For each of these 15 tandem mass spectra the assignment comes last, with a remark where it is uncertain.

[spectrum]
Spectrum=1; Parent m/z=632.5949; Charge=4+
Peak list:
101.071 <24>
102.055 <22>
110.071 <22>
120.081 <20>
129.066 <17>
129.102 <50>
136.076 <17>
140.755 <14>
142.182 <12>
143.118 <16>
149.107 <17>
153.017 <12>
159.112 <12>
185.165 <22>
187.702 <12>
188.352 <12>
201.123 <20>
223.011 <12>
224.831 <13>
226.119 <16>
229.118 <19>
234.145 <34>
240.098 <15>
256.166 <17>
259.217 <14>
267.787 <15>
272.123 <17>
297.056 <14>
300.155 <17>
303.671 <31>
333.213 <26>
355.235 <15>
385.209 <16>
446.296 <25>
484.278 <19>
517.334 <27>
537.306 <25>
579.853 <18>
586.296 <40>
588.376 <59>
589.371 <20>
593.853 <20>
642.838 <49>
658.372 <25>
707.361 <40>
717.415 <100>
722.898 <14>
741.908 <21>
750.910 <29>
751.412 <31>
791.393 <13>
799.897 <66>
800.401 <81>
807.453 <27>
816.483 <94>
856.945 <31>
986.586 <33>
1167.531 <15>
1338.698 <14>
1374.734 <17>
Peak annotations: imm. Q = 101.071; imm. E = 102.055; y1-H2O = 129.102; imm. Y = 136.076; int. SL = 201.123; int. VE = 229.118; y2 = 234.145; int. AAL = 256.166; int. EAA = 272.123; int. VEA = 300.155; y3 = 333.213; int. AALV = 355.235; int. EAAL = 385.209; y4 = 446.296; int. LLEQ = 484.278; y5 = 517.334; b9-H3PO4++ = 537.306; b9++ = 586.296; y6 = 588.376; y6 iso1 = 589.371; b10-H3PO4++ = 593.853; b10++ = 642.838; b11-H3PO4++ = 658.372; b11++ = 707.361; y7 = 717.415; b13-H3PO4++ = 750.910; b13-H3PO4++ iso1 = 751.412; b13-NH3++ = 791.393; b13++ = 799.897; b13++ iso1 = 800.401; b14-H3PO4++ = 807.453; y8 = 816.483; y10 = 986.586
Proposed peptides:
#1 KRS[Phospho]IKYDSLLEQGLVEAALVSK: possible
#2 KRSIKYDS[Phospho]LLEQGLVEAALVSK: possible

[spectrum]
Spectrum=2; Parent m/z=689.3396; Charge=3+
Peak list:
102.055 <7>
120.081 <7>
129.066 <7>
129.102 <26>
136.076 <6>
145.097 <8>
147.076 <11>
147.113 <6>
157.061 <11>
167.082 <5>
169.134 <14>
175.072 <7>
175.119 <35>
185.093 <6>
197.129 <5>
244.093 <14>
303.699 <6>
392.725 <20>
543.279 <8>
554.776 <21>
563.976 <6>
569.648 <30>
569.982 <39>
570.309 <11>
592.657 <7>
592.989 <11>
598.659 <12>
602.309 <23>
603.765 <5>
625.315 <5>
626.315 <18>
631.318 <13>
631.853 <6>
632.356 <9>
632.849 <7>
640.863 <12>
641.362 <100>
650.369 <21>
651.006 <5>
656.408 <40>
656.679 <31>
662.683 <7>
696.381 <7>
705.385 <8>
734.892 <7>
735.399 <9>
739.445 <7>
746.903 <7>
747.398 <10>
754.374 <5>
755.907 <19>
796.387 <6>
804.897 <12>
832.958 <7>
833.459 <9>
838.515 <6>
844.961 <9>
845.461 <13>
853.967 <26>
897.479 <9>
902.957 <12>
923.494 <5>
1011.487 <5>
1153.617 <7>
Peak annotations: -
Proposed peptides: none found

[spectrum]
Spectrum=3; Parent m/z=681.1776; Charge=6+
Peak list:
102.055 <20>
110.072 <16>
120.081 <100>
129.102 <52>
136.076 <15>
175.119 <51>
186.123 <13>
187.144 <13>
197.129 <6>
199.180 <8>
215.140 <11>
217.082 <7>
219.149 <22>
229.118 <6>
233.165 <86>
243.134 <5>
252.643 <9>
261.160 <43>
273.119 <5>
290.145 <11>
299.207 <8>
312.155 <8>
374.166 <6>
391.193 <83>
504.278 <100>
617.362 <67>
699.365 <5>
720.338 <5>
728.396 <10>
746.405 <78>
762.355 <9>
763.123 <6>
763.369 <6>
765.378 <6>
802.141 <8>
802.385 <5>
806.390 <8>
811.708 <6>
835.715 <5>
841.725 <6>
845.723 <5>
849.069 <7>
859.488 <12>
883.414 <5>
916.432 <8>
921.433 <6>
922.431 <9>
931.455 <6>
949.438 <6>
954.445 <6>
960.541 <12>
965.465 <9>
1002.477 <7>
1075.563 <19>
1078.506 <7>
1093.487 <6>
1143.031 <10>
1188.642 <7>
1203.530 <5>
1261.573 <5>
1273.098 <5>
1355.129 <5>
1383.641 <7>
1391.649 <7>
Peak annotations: -
Proposed peptides: unknown

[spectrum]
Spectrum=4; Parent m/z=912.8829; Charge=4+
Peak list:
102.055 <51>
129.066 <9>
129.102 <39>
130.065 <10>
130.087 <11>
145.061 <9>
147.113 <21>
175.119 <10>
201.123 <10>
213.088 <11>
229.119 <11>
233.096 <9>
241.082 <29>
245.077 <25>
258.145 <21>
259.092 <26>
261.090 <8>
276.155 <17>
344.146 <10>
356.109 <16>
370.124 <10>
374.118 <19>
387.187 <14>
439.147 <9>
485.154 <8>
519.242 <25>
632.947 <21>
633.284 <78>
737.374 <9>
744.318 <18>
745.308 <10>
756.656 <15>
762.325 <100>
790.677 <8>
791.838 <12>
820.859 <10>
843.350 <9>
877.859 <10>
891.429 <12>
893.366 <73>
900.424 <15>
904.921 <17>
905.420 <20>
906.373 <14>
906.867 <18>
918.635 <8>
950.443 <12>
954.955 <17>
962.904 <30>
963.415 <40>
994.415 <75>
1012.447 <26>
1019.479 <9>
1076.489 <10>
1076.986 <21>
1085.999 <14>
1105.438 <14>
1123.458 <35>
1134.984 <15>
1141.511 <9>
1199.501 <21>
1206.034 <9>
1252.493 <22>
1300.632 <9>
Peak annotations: imm. E = 102.055; y1-H2O = 129.102; y1-NH3 = 130.087; b2 = 145.061; y1 = 147.113; int. VE-CO = 201.123; int. VE = 229.119; int. TM = 233.096; int. EE-H2O = 241.082; int. ED = 245.077; y2-H2O = 258.145; int. EE = 259.092; int. ME = 261.090; y2 = 276.155; int. VED = 344.146; int. EDE-H2O = 356.109; int. EDE = 374.118; y3-H2O = 387.187; y4 = 519.242; y5 = 633.284; y6-H2O = 744.318; y6-H2O iso1 = 745.308; b20+++ = 756.656; y6 = 762.325; b13++ = 791.838; b15++ = 877.859; y7 = 893.366; b16++ = 906.373; b16++ iso1 = 906.867; b9-H3PO4 = 950.443; y8 = 994.415; b18++ = 1012.447; y9-H2O = 1105.438; y9 = 1123.458; y10 = 1252.493
Proposed peptides:
#1 SGSS[Phospho]PKWTHDKYQGDGIVEDEEETMENNEEK: likely
#2 SGS[Phospho]SPKWTHDKYQGDGIVEDEEETMENNEEK: unlikely
#3 SGSSPKWTHDKY[Phospho]QGDGIVEDEEETMENNEEK: unlikely
#4 SGSSPKWT[Phospho]HDKYQGDGIVEDEEETMENNEEK: unlikely

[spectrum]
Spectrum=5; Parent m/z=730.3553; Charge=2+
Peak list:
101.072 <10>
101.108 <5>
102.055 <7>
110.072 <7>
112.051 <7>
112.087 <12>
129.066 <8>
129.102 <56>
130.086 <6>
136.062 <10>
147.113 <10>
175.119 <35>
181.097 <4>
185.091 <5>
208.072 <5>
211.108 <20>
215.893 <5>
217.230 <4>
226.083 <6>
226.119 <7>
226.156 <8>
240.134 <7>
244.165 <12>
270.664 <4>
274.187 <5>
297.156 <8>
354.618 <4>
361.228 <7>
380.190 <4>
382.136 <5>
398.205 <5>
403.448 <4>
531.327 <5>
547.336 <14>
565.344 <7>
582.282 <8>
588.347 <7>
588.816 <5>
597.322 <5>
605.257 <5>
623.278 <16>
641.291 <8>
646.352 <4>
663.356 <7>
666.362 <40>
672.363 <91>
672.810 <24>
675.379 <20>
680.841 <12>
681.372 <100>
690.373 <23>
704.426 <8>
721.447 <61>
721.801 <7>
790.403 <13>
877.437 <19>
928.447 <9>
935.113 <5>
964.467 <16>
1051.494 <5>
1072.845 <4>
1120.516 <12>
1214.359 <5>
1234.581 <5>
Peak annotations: -
Proposed peptides: unassigned

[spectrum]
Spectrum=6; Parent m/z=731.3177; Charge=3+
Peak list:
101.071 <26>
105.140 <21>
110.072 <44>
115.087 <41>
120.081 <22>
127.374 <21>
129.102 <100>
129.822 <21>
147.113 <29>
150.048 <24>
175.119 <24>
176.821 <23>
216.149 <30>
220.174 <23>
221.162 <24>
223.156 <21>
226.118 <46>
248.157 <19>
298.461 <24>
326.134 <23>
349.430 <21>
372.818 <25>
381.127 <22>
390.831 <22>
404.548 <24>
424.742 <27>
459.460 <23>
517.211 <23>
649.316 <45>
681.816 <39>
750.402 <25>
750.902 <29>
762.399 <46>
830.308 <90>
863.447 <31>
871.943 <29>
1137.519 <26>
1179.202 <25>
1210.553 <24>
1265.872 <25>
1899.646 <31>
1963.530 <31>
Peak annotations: -
Proposed peptides: no reliable match

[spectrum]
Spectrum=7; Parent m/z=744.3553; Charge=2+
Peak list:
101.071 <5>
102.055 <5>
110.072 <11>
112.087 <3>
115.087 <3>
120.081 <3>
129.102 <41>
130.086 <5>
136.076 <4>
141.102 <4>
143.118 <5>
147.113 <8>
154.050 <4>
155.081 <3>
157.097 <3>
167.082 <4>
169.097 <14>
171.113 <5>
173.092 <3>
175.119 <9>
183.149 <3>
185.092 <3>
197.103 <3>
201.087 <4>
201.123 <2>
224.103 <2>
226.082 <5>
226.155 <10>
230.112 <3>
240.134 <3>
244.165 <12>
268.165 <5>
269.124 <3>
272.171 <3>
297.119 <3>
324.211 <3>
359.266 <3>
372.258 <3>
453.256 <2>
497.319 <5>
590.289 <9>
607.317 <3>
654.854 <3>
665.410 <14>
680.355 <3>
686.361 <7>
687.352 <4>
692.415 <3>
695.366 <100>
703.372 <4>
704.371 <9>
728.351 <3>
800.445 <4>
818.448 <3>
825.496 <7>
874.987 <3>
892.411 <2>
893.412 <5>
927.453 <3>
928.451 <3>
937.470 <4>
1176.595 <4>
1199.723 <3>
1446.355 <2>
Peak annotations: -
Proposed peptides: unknown

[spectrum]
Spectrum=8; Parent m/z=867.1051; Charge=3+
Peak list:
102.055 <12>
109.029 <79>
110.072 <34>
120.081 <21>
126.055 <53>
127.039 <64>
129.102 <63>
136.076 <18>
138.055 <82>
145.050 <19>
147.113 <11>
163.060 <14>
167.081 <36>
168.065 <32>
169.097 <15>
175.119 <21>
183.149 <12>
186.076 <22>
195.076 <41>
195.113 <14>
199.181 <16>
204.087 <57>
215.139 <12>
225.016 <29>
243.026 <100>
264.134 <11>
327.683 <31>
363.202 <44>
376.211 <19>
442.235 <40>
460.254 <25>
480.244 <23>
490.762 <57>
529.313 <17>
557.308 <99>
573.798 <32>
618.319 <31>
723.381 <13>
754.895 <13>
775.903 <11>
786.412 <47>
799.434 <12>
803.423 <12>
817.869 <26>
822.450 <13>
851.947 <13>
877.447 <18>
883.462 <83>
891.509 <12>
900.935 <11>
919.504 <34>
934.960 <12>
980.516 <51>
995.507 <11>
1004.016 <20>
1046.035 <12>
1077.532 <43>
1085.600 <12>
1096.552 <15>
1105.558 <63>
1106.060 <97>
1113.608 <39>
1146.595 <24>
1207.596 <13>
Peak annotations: -
Proposed peptides: unidentified

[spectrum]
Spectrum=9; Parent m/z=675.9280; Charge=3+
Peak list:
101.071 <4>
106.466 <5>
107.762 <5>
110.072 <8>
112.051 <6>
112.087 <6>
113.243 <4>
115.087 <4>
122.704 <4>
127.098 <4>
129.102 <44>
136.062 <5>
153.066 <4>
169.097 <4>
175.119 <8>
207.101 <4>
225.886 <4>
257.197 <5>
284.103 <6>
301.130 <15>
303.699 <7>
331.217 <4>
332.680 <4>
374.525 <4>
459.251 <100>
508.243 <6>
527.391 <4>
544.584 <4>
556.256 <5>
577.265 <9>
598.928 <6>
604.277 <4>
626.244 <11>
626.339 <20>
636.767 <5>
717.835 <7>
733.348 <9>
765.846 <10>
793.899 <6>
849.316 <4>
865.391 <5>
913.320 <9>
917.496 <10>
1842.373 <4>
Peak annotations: -
Proposed peptides: unidentified

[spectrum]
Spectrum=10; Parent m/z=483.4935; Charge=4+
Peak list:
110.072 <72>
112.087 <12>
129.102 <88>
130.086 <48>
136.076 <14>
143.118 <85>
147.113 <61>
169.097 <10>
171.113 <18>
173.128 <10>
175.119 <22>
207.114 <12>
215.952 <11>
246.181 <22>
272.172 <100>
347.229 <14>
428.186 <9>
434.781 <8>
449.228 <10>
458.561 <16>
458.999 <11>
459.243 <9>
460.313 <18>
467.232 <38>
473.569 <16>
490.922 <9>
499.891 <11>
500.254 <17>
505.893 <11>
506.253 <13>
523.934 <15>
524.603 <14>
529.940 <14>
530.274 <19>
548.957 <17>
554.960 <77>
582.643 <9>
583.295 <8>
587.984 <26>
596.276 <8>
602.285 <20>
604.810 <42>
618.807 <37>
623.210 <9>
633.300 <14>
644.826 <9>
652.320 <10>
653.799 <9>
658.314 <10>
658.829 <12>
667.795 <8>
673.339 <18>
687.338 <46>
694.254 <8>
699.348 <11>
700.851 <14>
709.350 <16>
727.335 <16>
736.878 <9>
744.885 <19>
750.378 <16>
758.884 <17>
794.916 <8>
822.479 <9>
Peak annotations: imm. H = 110.072; imm. R-NH3 = 112.087; y1-H2O = 129.102; y1-NH3 = 130.086; a2 = 143.118; y1 = 147.113; b2 = 171.113; y2 = 246.181; y3 = 347.229; p-H3PO4++++ = 458.999; p-H3PO4++++ iso1 = 459.243; y4 = 460.313; b9-H3PO4++ = 506.253; b11-H3PO4++ = 583.295; b12-H3PO4++ = 618.807; b6 = 658.314; b12++ = 667.795; b13-H3PO4++ = 687.338; b7-H3PO4 = 727.335; y8 = 822.479
Proposed peptides:
#1 AVSREDS[Phospho]QRPGAHLTVK: probable
#2 AVS[Phospho]REDSQRPGAHLTVK: unlikely
Order taken from the database: A1-V2, S3-D6, S7-R9, P10-A12

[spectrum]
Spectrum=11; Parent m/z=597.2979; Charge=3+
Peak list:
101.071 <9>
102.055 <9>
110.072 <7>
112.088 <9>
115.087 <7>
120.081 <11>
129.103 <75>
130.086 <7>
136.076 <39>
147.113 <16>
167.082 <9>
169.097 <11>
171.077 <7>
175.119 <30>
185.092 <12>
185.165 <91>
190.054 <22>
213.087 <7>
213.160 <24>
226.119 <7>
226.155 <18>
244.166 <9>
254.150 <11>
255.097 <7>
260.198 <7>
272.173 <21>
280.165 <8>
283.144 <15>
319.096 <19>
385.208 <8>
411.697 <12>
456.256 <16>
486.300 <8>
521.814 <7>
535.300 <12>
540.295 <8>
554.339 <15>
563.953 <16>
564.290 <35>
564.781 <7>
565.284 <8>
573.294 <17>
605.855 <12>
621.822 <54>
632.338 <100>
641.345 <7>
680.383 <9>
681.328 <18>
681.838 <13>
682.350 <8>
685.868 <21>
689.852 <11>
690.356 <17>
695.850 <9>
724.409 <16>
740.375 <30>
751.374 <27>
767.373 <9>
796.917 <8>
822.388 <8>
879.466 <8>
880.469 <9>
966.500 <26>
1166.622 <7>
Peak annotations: imm. R-NH3 = 112.088; imm. Y = 136.076; y1 = 175.119; a2 = 185.165; b2 = 213.160; int. PSLS = 385.208; y4-H3PO4 = 535.300; y9-H3PO4++ = 540.295; y11-H3PO4++ = 632.338; y11++ = 681.328; y11++ iso1 = 681.838; y11++ iso2 = 682.350; y12-H3PO4++ = 689.852; y12-H3PO4++ iso1 = 690.356; y13-H3PO4++ = 740.375; y6-H3PO4 = 751.374; y14-H3PO4++ = 796.917; y7-H3PO4 = 879.466; y8-H3PO4 = 966.500; y10-H3PO4 = 1166.622
Proposed peptides:
#1 VITDPSLSKTDS[Phospho]YKR: likely
#2 VITDPSLSKT[Phospho]DSYKR: unlikely

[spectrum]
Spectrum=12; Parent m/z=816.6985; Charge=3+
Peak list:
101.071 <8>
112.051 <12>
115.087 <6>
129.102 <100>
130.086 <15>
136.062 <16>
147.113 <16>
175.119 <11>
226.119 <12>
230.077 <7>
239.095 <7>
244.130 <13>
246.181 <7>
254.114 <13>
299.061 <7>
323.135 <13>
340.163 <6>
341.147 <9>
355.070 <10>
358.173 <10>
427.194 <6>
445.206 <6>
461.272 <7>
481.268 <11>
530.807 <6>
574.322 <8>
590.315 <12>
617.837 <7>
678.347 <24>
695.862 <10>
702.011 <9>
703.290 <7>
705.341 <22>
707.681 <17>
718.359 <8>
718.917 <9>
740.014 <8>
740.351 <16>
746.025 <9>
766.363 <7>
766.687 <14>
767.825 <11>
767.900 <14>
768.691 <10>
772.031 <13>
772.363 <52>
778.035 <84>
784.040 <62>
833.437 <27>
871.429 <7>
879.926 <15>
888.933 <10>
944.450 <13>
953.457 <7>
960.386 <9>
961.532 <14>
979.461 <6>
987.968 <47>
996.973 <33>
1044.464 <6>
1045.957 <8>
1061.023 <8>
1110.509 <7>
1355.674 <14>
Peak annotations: imm. Q = 101.071; y1-H2O = 129.102; y1-NH3 = 130.086; y1 = 147.113; b2 = 230.077; y2 = 246.181; b3-H2O = 340.163; b3-NH3 = 341.147; b3 = 358.173; b4-H2O = 427.194; b4 = 445.206; y4 = 461.272; y8++ = 481.268; y9++ = 530.807; y10++ = 574.322; y5 = 590.315; y11++ = 617.837; y13-H3PO4++ = 695.862; b6 = 703.290; y6 = 705.341; y19+++ = 740.351; p-H3PO4+++ = 784.040; y7 = 833.437; y16-H3PO4++ = 888.933; y17-H3PO4++ = 953.457; b8 = 960.386; y8 = 961.532; y18-H3PO4++ = 996.973; y18++ = 1045.957; y19-H3PO4++ = 1061.023
Proposed peptides:
#1 NDKSEEEQS[Phospho]SSSVKKDETNVK: possible
#2 NDKSEEEQSS[Phospho]SSVKKDETNVK: possible
#3 NDKSEEEQSSS[Phospho]SVKKDETNVK: unlikely

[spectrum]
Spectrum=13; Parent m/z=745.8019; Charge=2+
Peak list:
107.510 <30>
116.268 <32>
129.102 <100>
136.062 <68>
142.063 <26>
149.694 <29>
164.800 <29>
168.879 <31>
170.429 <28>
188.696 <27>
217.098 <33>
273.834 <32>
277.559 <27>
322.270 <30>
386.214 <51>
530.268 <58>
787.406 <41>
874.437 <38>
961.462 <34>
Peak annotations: -
Proposed peptides: no peptide assigned

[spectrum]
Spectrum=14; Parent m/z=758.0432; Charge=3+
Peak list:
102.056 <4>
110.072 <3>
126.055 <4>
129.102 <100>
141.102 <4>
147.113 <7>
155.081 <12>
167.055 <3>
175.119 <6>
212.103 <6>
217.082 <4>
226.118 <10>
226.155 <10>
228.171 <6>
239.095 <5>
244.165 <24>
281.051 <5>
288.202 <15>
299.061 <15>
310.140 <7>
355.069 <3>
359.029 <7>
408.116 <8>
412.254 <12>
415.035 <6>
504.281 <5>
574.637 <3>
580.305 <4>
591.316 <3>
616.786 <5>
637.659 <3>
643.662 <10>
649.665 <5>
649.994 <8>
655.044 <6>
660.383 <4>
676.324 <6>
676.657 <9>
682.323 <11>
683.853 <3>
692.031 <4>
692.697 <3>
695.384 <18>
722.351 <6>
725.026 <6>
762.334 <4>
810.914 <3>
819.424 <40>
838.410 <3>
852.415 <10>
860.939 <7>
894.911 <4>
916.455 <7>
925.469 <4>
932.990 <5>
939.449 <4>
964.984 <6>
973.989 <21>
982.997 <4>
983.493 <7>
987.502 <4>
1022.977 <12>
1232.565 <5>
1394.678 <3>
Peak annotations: imm. E = 102.056; imm. H = 110.072; y1-H2O = 129.102; y1 = 147.113; y2-H2O = 226.155; b2 = 228.171; y2 = 244.165; int. PET[Phospho] = 408.116; y4 = 504.281; y5 = 591.316; y18+++ = 682.323; y19+++ = 725.026; y15-NH3++ = 810.914; y15++ = 819.424; y16-H3PO4++ = 860.939; y17-H3PO4++ = 925.469; y18-H3PO4++ = 973.989; y18++ = 1022.977
Proposed peptides:
#1 VKPET[Phospho]PPRQSHSGSISPYPK: probable
Order taken from the database: P3-T5, P6-I15, P17-Y18

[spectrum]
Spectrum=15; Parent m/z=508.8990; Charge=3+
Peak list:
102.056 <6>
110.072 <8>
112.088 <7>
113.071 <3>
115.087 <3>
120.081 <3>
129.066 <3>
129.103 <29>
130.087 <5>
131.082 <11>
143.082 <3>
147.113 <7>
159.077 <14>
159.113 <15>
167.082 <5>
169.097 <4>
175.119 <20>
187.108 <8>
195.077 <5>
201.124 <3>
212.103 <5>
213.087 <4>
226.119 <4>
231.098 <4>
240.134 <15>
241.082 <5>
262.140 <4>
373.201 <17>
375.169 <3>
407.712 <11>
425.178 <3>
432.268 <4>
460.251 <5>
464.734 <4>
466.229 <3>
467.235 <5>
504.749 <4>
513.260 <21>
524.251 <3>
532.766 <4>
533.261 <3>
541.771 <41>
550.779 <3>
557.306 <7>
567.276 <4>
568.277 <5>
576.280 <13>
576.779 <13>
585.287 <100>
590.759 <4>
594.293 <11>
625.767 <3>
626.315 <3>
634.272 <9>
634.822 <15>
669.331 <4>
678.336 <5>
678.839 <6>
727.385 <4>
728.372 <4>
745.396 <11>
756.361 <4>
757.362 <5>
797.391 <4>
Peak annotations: imm. E = 102.056; imm. R-NH3 = 112.088; a2 = 131.082; b2 = 159.077; int. SV-CO = 159.113; int. SV-H2O = 169.097; y1 = 175.119; int. SV = 187.108; int. PN = 212.103; int. ET-H2O = 213.087; int. ET = 231.098; b3-H2O = 240.134; y6++ = 373.201; y7-H3PO4++ = 407.712; y3 = 432.268; y8-H3PO4++ = 464.734; y9-H3PO4++ = 513.260; y10-H3PO4++ = 541.771; y11-H3PO4++ = 585.287; y10++ = 590.759; y11-NH3++ = 625.767; y11++ = 634.272; y12-H3PO4++ = 634.822; y13-H3PO4++ = 678.336; y13-H3PO4++ iso1 = 678.839; y6-H2O = 727.385; y6-NH3 = 728.372; y6 = 745.396
Proposed peptides:
#1 ASVSGPNS[Phospho]PSETRR: confident
Order taken from the database: A1-S2, G5-S8, P9-E11, T12-R13

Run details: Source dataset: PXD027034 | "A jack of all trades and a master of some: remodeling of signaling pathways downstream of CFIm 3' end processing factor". The biological source of the sample is Homo sapiens. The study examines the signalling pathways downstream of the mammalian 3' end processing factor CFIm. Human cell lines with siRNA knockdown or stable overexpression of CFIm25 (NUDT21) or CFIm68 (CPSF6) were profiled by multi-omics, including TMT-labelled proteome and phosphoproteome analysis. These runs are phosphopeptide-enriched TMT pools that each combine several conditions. These spectra were measured on Q Exactive HF.